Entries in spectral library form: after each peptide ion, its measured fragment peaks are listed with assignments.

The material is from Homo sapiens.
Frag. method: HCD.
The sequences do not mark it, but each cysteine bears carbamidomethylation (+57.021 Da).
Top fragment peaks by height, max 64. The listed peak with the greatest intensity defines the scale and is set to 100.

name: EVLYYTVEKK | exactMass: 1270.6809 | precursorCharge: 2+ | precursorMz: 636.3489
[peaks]
110.072 (I=8)
120.081 (I=100)
129.102 (I=26) "y1-18"
136.075 (I=69) "Imm-Y"
147.112 (I=11) "y1"
175.119 (I=10)
183.113 (I=26)
201.123 (I=84) "a2"
211.108 (I=9) "b2-18"
215.139 (I=12)
217.097 (I=9)
229.118 (I=81) "b2"
235.106 (I=7)
249.122 (I=22)
249.161 (I=16)
251.150 (I=12)
263.102 (I=23)
275.208 (I=26) "y2"
277.118 (I=9)
286.140 (I=10)
294.147 (I=27)
302.099 (I=21)
324.191 (I=19) "b3-18"
342.202 (I=23) "b3"
378.129 (I=60)
401.172 (I=15)
404.251 (I=8) "y3"
449.165 (I=31)
459.262 (I=7)
487.257 (I=7) "b4-18"
496.207 (I=9)
503.215 (I=8)
503.319 (I=11) "y4"
520.239 (I=7)
522.295 (I=10) "y8^2+"
522.794 (I=20)
528.752 (I=7)
529.256 (I=9)
531.264 (I=19)
548.234 (I=8)
560.269 (I=9)
571.353 (I=9)
579.784 (I=8)
604.366 (I=32) "y5"
607.242 (I=19)
624.267 (I=20)
627.340 (I=31) "precursor-18^2+"
630.300 (I=8)
646.333 (I=43)
659.333 (I=28)
723.333 (I=74)
758.406 (I=25)
767.425 (I=78) "y6"
822.401 (I=22)
869.434 (I=7)
881.308 (I=7)
888.399 (I=8)
893.443 (I=9)
924.471 (I=9)
930.493 (I=85) "y7"
944.459 (I=16)
1008.468 (I=11)
1043.572 (I=64) "y8"
1123.484 (I=7)
//
Confidence: 0.99